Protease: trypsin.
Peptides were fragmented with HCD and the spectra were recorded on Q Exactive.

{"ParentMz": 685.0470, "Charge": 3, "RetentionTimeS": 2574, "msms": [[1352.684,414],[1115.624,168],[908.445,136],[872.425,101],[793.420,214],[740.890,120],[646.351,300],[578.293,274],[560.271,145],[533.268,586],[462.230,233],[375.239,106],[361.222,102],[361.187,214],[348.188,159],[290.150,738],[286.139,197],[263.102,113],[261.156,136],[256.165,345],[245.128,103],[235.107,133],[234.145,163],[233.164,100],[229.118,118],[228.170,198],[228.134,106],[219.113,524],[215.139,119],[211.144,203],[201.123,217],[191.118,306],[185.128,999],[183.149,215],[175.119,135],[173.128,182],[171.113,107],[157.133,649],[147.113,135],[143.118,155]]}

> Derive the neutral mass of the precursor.
2052.119 Da. Working: subtract the proton mass 1.00728 from the m/z, then multiply by 3.

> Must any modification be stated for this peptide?
No.

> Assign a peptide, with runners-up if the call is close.
LAAFAVKPLSFDFLANNSK
Match probability: 90%

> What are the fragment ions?
147.113 = y1, 234.145 = y2, 348.188 = y3, 462.230 = y4, 533.268 = y5, 646.351 = y6, 793.420 = y7, 908.445 = y8, 1352.684 = y12, 740.890 = y13(2+), 185.128 = b2, 256.165 = b3, 157.133 = a2, 228.170 = a3, 143.118 = internal AV-CO, 171.113 = internal AV, 173.128 = internal LS-CO, 183.149 = internal PL-CO, 191.118 = internal AF-CO, 201.123 = internal LS, 211.144 = internal PL, 219.113 = internal AF, 235.107 = internal SF, 263.102 = internal FD, 290.150 = internal AAF, 361.187 = internal AAFA, 560.271 = internal PLSFD

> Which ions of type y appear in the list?
y1, y2, y3, y4, y5, y6, y7, y8, y12 and y13.

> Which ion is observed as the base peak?
The peak at m/z 185.128 comes from b2, that is, the first 2 residues (LA), charge 1+.